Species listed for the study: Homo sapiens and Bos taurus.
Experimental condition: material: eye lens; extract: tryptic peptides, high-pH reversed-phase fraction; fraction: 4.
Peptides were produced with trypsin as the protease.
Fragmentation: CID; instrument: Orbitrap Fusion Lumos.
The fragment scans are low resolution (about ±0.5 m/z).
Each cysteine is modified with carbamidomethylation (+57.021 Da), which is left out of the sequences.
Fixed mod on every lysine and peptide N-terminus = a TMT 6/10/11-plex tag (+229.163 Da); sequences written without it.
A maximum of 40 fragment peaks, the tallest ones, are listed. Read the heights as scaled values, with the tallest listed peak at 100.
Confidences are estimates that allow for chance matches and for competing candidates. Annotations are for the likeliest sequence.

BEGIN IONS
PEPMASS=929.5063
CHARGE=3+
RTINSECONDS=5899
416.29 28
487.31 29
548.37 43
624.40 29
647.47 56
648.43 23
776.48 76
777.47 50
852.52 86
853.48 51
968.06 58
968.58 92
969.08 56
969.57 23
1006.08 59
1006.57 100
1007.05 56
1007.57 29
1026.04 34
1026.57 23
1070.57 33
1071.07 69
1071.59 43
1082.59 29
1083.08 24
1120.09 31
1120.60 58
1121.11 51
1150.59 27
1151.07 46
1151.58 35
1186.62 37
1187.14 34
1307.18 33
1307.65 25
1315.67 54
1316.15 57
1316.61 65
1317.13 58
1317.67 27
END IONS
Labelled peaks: 548.37 y4, 647.47 y5, 776.48 y6, 968.06 y15 2+, 1026.04 y16 2+, 1151.07 y18 2+, 1186.62 y19 2+, 416.29 b1, 487.31 b2, 624.40 b3, 852.52 b5, 1006.08 b14 2+, 1070.57 b15 2+, 1120.09 b16 2+, 1307.18 b19 2+, 648.43 y5 13C, 777.47 y6 13C, 853.48 b5 13C
Match: WAHLDIAGVMTNKDEVPYLR [probable]
Molecular formula: C121[13C]8H202N30[15N]2O34S
Calculated mass: 2785.4991 Da
Backbone bonds with an ion: 9 of 19
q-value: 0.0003
Measured neutral mass: 2785.497 Da
Order not shown by the fragments: I6-D14, P17-L19